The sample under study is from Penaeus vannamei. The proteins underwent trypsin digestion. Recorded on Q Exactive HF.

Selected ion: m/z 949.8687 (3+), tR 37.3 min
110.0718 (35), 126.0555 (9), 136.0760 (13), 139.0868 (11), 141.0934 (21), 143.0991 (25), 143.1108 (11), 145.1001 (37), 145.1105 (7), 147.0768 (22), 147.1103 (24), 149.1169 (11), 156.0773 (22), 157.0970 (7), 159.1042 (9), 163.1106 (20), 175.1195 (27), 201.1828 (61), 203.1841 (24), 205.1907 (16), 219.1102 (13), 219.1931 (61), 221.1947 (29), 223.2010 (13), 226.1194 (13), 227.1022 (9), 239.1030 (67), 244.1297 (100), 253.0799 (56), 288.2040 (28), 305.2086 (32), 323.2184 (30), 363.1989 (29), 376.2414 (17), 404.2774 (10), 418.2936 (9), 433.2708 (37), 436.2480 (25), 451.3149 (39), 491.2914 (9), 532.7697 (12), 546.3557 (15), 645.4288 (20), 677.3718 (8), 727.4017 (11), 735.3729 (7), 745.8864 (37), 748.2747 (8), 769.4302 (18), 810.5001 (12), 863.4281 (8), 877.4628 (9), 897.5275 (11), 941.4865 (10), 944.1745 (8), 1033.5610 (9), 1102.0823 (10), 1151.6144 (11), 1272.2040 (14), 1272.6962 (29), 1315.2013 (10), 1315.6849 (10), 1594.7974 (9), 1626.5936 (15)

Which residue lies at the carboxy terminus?
R = arginine.

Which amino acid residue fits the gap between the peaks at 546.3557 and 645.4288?
The gap comes to 99.0731. The residue that fits is valine (V), residue mass 99.0684.

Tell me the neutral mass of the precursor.
Mass (neutral) 2846.584 Da, computed as (m/z − 1.00728) × 3.

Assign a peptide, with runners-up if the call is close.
{"(+304.21)-QIVHAQLTDK(+304.21)EIQSLGDSTR": 0.99}

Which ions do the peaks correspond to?
| m/z | ion |
|---|---|
| 175.1195 | y1 |
| 363.1989 | y3 |
| 735.3729 | y7 |
| 863.4281 | y8 |
| 769.4302 | y11++ |
| 877.4628 | y13++ |
| 1033.5610 | y16++ |
| 1102.0823 | y17++ |
| 1151.6144 | y18++ |
| 433.2708 | b1 |
| 546.3557 | b2 |
| 645.4288 | b3 |
| 491.2914 | b6++ |
| 944.1745 | precursor-NH3+++ |
| 110.0718 | immonium H |

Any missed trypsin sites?
Missed after K10; count 1.

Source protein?
Putative prefoldin subunit 1 (C7M84_022423, A0A3R7QN42), residues 40 to 59.